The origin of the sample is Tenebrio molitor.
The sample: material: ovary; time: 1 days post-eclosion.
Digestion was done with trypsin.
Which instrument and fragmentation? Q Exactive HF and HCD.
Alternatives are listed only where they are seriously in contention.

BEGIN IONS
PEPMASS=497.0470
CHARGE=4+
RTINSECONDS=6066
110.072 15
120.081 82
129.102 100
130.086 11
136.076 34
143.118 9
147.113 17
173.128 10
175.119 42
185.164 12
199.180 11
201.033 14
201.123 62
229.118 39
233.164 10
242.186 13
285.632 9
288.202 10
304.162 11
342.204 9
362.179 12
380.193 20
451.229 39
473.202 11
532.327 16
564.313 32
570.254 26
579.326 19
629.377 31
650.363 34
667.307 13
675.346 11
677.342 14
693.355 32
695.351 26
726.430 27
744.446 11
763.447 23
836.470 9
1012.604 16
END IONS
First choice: [Carbamidomethyl]-VLDLFTVKPIDKEGIIK
Match confidence: doubtful, 35%
Ions assigned:
  129.102 a_1
  120.081 immonium F
  147.113 y_1
  1012.604 y_9
  242.186 a_2
  744.446 y_13^2
  130.086 y_1-17
  342.204 int(LDL)